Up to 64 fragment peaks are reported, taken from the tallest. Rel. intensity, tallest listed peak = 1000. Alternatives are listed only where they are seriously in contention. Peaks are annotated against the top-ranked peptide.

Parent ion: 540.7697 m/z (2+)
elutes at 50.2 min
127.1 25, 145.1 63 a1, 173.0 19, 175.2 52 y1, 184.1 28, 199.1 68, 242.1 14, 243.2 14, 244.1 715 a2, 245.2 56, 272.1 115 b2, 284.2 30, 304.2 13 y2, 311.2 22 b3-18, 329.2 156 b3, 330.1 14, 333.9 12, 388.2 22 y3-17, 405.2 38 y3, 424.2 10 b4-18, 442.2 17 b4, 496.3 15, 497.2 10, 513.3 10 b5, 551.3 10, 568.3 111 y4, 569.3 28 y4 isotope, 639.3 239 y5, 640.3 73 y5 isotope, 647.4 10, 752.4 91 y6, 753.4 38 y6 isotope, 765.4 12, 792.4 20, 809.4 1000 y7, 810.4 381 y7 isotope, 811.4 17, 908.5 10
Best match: [+57.0215]-DVGLAYTER, fair, 70% or D[+57.0215]VGLAYTER, speculative, 20%
Positional isomers that this scan does not fully resolve.
Precursor neutral mass: 1079.525 Da

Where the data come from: The sample originates from Danio rerio. Recorded for this sample: material: extracellular vesicles. The digestion used trypsin. Instrument and fragmentation method: LTQ Orbitrap, HCD. Low-resolution MS/MS; allow 0.5 m/z on fragment masses.